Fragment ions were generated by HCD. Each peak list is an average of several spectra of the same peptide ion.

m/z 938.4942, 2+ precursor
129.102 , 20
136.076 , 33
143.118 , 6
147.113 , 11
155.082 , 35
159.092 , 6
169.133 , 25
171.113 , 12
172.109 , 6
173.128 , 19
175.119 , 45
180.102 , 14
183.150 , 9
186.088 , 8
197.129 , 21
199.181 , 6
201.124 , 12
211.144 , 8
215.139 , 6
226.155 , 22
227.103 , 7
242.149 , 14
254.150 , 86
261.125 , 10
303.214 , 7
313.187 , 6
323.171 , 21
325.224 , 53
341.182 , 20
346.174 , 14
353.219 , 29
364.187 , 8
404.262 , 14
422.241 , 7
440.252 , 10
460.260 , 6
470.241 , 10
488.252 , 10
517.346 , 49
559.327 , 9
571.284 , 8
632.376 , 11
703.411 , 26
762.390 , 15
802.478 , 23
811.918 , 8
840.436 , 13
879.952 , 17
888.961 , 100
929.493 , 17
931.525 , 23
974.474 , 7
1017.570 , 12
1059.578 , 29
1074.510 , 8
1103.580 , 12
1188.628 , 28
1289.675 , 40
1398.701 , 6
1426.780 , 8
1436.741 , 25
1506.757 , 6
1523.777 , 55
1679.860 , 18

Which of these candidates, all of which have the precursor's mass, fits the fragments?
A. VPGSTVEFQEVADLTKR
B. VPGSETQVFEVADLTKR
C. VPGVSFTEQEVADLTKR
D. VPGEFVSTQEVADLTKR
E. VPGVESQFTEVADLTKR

Final answer: C, VPGVSFTEQEVADLTKR.

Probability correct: 0.99
Fragment assignments: 888.961 [y16²⁺], 254.150 [b3], 1523.777 [y13], 325.224 [a4], 517.346 [y4], 175.119 [y1], 1289.675 [y11], 155.082 [PG internal], 1059.578 [y9], 353.219 [b4], 1188.628 [y10], 703.411 [y6], 1436.741 [y12], 169.133 [a2], 931.525 [y8], 802.478 [y7], 226.155 [a3], 197.129 [b2], 341.182 [PGVS internal], 1679.860 [y15], 879.952 [y16-H2O²⁺], 929.493 [p-H2O²⁺], 762.390 [y13²⁺], 404.262 [y3], 840.436 [y15²⁺], 171.113 [VA internal], 632.376 [y5], 440.252 [b5], 488.252 [PGVSF internal], 1074.510 [b10], 811.918 [y14²⁺], 303.214 [y2], 422.241 [b5-H2O], 215.139 [LT internal], 1506.757 [y13-NH3], 143.118 [VA-CO internal]